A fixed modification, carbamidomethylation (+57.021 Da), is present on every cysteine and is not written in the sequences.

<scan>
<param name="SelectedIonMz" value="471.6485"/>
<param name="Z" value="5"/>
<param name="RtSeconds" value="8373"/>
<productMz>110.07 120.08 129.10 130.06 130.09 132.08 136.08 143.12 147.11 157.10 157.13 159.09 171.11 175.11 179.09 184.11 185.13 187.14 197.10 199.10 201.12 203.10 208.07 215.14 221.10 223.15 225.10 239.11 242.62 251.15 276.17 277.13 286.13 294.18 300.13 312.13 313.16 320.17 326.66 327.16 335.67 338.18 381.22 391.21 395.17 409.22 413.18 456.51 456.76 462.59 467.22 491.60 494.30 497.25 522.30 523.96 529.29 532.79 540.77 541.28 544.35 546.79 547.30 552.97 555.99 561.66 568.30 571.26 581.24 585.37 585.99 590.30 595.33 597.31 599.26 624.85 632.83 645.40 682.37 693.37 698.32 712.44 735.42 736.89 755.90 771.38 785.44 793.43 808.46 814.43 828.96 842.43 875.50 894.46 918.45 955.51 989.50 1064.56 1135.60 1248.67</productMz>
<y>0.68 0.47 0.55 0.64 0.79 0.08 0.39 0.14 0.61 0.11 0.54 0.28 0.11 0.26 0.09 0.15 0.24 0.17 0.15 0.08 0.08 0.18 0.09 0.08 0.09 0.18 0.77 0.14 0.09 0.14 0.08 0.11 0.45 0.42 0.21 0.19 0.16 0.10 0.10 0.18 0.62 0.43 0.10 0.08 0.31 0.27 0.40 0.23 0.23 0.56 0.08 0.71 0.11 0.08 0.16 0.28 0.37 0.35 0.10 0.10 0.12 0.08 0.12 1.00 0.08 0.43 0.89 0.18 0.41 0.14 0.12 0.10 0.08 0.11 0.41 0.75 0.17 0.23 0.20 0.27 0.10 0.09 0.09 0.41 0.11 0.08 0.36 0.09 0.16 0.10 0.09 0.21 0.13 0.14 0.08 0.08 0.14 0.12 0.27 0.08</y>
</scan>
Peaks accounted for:
mz,ion
110.07,H immonium
120.08,F immonium
129.10,y1-H2O
130.09,y1-NH3
143.12,int. VA-CO
147.11,y1
157.13,int. AL-CO
159.09,W immonium
171.11,int. VA
185.13,int. AL
197.10,int. SH-CO
201.12,int. LS
221.10,int. HT-H2O
223.15,int. HI-CO
225.10,int. SH
239.11,int. HT
251.15,int. HI
276.17,y2-H2O
294.18,y2
300.13,b5++
312.13,b3
320.17,int. LSH-H2O
338.18,int. LSH
395.17,b4-H2O
409.22,int. ALSH
413.18,b4
462.59,y12+++
491.60,y13+++
529.29,y14+++
532.79,y9++
552.97,y15+++
568.30,y10++
571.26,a5
581.24,b5-H2O
585.99,y16+++
599.26,b5
624.85,y11++
693.37,y12++
698.32,b6
736.89,y13++
793.43,y14++
828.96,y15++
894.46,y7
1064.56,y9
1135.60,y10
Match: SSHTWVALSHIAGLCNRAVFK
Confidence in the match: 98%
Mods: only the fixed ones
Molecular formula: C105H164N32O28S
Theoretical neutral mass: 2353.2114 Da
Error: -2.2 ppm
Share of listed intensity explained: 63%
Cleavages seen: 13 of 20
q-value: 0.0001
Organism: Homo sapiens
Observed mass: 2353.206 Da

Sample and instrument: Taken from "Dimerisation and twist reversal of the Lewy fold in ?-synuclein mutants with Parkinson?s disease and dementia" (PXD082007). Organism of origin: Homo sapiens. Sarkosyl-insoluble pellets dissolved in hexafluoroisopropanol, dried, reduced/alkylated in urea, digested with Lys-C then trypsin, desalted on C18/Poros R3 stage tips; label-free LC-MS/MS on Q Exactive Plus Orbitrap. Sample conditions: material: brain; extract: sarkosyl-insoluble fraction; method: label-free LC-MS/MS, Q Exactive Plus. Proteins were subjected to digestion with trypsin. Fragment ions were generated by HCD.